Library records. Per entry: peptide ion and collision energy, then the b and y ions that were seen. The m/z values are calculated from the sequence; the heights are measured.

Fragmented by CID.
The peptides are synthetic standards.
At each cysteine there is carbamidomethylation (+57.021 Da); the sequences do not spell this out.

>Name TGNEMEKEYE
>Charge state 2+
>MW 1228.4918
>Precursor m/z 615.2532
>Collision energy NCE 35
	1082.446,999 b9
	919.383,838 b8
	541.727,659 b9^2+
	828.344,575 y6
	311.124,452 y2
	697.304,421 y5
	533.202,417 b5
	568.261,347 y4
	402.162,194 b4
	536.219,193 y8^2+
	957.387,189 y7
	662.245,181 b6
	790.340,129 b7
	1071.430,82 y8
	440.166,71 y3
	460.195,66 b8^2+
	273.119,52 b3
	564.729,28 y9^2+
	1128.451,17 y9
	395.674,6 b7^2+
	349.156,5 y5^2+
	479.197,4 y7^2+

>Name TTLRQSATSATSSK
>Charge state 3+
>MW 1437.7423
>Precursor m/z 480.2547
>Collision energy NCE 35
	681.341,999 y7
	379.711,953 b7^2+
	618.831,935 y12^2+
	430.235,663 b8^2+
	580.294,482 y6
	473.751,382 b9^2+
	422.225,360 y4
	341.174,360 y7^2+
	493.262,302 y5
	203.103,295 b2
	758.416,265 b7
	562.289,204 y11^2+
	344.193,161 b6^2+
	603.310,125 b12^2+
	509.270,104 b10^2+
	669.355,99 y13^2+
	420.209,96 y9^2+
	687.378,73 b6
	559.794,70 b11^2+
	752.378,68 y8
	290.650,66 y6^2+
	321.177,64 y3
	300.677,59 b5^2+
	859.463,53 b8
	600.346,53 b5
	376.693,42 y8^2+
	234.145,20 y2
	147.113,20 y1
	839.411,19 y9
	967.469,3 y10

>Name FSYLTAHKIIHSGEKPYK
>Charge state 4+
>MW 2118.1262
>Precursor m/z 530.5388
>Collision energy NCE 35
	658.348,999 b17^3+
	574.661,283 y15^3+
	664.366,120 y5
	235.108,95 b2
	804.946,72 y14^2+
	586.327,58 y10^2+
	503.284,56 y13^3+
	656.364,49 b11^2+
	536.967,46 y14^3+
	404.714,43 y7^2+
	511.255,43 b4
	808.420,39 y7
	718.904,34 y12^2+
	650.375,29 y11^2+
	479.605,29 y12^3+
	721.388,27 y6
	473.243,24 y8^2+
	754.423,18 y13^2+
	861.489,17 y15^2+
	433.919,15 y11^3+
	587.835,14 b10^2+
	398.171,12 b3
	391.221,10 y10^3+
	535.324,9 y4
	437.912,9 b11^3+
	392.225,8 b10^3+
	571.642,8 b15^3+
	407.229,8 y3
	612.303,7 b5
	945.479,6 y8
	361.198,6 y6^2+
	310.176,5 y2
	728.391,4 b13^2+
	792.912,4 b14^2+
	699.880,4 b12^2+
	353.526,4 y9^3+
	820.399,3 b7
	905.486,2 b16^2+
	1058.563,2 y9
	354.531,2 b9^3+
	948.494,1 b8
	270.145,1 y7^3+
	268.166,1 y4^2+
	241.134,1 y6^3+
	204.118,1 y3^2+
	943.020,1 y16^2+
	1174.662,1 b10
	222.127,1 y5^3+
	1171.647,1 y10
	1299.742,1 y11

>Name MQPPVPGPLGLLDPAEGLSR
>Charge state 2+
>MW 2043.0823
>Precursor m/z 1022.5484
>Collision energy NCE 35
	1491.817,999 y15
	729.389,760 y7
	1315.708,253 b13
	746.412,223 y15^2+
	1784.990,133 y18
	844.416,127 y8
	844.473,127 y17^2+
	553.280,118 b5
	957.500,90 y9
	1200.681,89 b12
	917.491,72 b9
	1127.605,61 y11
	1087.597,56 b11
	1687.938,55 y17
	1337.742,50 y13
	432.257,40 y4
	1070.584,39 y10
	1612.840,34 b16
	1394.764,31 y14
	974.513,31 b10
	957.028,25 y19^2+
	1869.978,19 b19
	707.354,19 b7
	650.333,17 b6
	795.946,16 y16^2+
	561.299,16 y5
	1590.885,14 y16
	1782.946,14 b18
	632.336,14 y6
	669.375,13 y13^2+
	1483.798,12 b15
	454.212,11 b4
	804.407,10 b8
	1240.690,9 y12
	375.235,7 y3
	1412.761,6 b14
	357.159,6 b3
	620.848,5 y12^2+
	564.306,4 y11^2+
	1669.862,2 b17

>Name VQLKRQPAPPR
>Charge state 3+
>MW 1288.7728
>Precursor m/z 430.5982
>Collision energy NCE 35
	531.830,999 y9^2+
	475.288,284 y8^2+
	369.224,218 y3
	228.134,158 b2
	595.859,138 y10^2+
	537.314,104 y5
	411.241,81 y7^2+
	377.240,64 b6^2+
	461.285,59 b8^2+
	269.161,30 y5^2+
	341.218,27 b3
	440.262,22 y4
	175.119,17 y1
	753.473,17 b6
	665.373,16 y6
	313.211,13 b5^2+
	625.414,12 b5
	509.811,12 b9^2+
	272.172,9 y2
	185.116,7 y3^2+
	558.338,5 b10^2+
	425.767,4 b7^2+
	333.190,3 y6^2+
	921.563,2 b8
	220.634,1 y4^2+
	235.160,1 b4^2+
	821.474,1 y7

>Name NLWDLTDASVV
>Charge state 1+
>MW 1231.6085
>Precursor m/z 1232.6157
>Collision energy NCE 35
	1115.537,999 b10
	929.436,882 b8
	1016.468,657 b9
	858.399,190 b7
	743.372,144 b6
	642.325,94 b5
	704.383,44 y7
	1005.489,44 y9
	529.241,31 b4
	1118.573,18 y10
	591.298,11 y6
	414.214,11 b3
	819.409,4 y8

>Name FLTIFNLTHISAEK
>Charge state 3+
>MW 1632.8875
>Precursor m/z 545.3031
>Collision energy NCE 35
	687.375,999 y12^2+
	580.309,147 y10^2+
	261.160,84 b2
	636.851,70 y11^2+
	743.917,34 y13^2+
	744.398,34 b13^2+
	362.207,18 b3
	342.687,15 y6^2+
	506.775,14 y9^2+
	736.403,14 b6
	684.367,10 y6
	393.211,9 y7^2+
	434.225,9 y4
	475.292,7 b4
	449.753,5 y8^2+
	785.415,4 y7
	547.309,3 y5
	347.193,2 y3
	898.499,2 y8
	622.360,1 b5
	1012.542,1 y9
	276.155,1 y2
	950.535,1 b8
	1159.611,1 y10
	644.358,1 b11^2+
	849.487,1 b7
	1272.695,1 y11
	1087.594,1 b9
	600.842,1 b10^2+
	274.158,1 y5^2+
	1373.742,1 y12

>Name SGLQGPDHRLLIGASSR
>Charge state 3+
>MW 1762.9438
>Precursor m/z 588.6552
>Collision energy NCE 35
	689.881,999 y13^2+
	555.331,498 y10^2+
	661.370,315 y12^2+
	753.910,279 y14^2+
	477.242,180 y5
	644.362,171 b12^2+
	531.278,137 b10^2+
	486.801,88 y9^2+
	258.145,68 b3
	474.736,62 b9^2+
	703.410,46 y7
	386.203,46 b4
	655.305,30 b7
	420.220,26 y4
	816.494,26 y8
	443.225,22 b5
	708.391,21 b14^2+
	792.363,19 b8
	612.844,17 y11^2+
	810.452,16 y15^2+
	672.873,15 b13^2+
	349.183,12 y3
	795.423,10 b16^2+
	948.465,5 b9
	590.326,4 y6
	751.907,4 b15^2+
	175.095,4 y3^2+
	175.119,4 y1
	262.151,4 y2
	1061.549,4 b10
	972.595,3 y9
	1174.633,2 b11
	838.963,2 y16^2+
	352.208,2 y7^2+
	239.124,1 y5^2+
	1109.654,1 y10
	1287.717,1 b12
	1415.775,1 b14

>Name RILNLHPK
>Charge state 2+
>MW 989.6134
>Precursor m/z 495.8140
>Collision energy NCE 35
	747.462,999 b6
	244.166,345 y2
	374.235,116 b6^2+
	610.404,81 b5
	422.761,46 b7^2+
	249.163,26 b4^2+
	844.515,22 b7
	381.224,18 y3
	147.113,17 y1
	834.520,14 y7
	383.277,12 b3
	721.436,5 y6
	361.221,4 y6^2+
	608.352,4 y5
	270.192,3 b2
	497.319,1 b4